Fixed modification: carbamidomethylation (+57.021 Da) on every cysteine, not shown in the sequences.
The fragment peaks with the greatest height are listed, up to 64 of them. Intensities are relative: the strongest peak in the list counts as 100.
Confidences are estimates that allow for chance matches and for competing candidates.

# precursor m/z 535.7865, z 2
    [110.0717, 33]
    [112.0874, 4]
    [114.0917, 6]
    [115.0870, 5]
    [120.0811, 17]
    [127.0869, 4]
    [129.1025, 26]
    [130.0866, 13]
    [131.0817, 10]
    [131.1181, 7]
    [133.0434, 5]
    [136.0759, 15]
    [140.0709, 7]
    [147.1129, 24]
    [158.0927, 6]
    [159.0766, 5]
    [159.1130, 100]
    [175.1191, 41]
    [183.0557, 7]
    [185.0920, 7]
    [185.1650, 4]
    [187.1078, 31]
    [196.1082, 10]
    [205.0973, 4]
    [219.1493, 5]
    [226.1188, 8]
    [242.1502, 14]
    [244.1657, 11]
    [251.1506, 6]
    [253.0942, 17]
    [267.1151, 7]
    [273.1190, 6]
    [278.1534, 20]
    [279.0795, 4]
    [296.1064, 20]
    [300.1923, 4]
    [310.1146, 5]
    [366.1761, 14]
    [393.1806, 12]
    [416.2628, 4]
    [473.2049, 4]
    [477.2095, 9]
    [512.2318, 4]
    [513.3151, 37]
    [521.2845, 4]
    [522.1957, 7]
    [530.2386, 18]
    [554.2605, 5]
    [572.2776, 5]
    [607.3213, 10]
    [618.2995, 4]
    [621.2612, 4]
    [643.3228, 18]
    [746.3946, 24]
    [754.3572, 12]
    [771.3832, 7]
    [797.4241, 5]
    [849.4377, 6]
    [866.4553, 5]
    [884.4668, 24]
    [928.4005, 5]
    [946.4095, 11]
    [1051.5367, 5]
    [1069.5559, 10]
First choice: SVLQLHDMK
Conf.: 99%
Alternatives: n/a
Backbone bonds with an ion: 7 of 8 | Precursor neutral mass: 1069.558 Da | Stretches of unproven order: S1-V2
Fragment ions: 110.0717 immonium H, 129.1025 y1-H2O, 130.0866 y1-NH3, 147.1129 y1, 159.1130 a2, 187.1078 b2, 242.1502 LQ internal, 251.1506 LH internal, 253.0942 HD internal, 278.1534 y2, 300.1923 b3, 366.1761 LHD internal, 393.1806 y3, 512.2318 y4-H2O, 530.2386 y4, 643.3228 y5, 754.3572 y6-NH3, 771.3832 y6, 866.4553 y7-H2O, 884.4668 y7

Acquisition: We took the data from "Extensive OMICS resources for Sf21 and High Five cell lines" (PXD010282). The study covers Spodoptera frugiperda and Trichoplusia ni. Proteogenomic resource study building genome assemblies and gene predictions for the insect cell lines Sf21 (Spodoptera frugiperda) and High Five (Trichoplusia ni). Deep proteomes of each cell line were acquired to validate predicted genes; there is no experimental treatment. Digestion enzyme: trypsin. Note that fragments of known charge are reported as if singly charged.